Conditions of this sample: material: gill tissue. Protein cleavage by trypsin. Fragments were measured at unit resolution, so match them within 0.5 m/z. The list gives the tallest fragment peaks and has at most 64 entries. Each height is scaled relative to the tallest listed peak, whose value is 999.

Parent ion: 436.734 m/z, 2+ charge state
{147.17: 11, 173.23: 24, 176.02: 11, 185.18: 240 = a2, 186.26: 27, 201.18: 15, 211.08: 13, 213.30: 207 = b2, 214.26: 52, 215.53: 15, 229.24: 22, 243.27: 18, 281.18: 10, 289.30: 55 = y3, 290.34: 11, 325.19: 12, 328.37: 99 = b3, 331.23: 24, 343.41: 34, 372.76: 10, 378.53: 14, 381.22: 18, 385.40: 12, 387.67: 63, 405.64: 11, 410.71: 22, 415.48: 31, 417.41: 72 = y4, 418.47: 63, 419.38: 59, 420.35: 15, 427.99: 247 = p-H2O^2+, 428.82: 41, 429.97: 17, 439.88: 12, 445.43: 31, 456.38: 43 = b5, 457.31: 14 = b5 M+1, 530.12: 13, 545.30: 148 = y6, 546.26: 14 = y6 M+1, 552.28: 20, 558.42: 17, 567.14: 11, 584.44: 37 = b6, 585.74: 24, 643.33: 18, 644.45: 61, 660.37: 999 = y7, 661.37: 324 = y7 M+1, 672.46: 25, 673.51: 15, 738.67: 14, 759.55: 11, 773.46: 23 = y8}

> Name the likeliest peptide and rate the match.
- VIDGAQGGR - 99%

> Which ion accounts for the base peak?
m/z 660.37 is identified as y7, representing the last 7 residues (DGAQGGR), charge 1+.

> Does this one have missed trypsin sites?
No, none.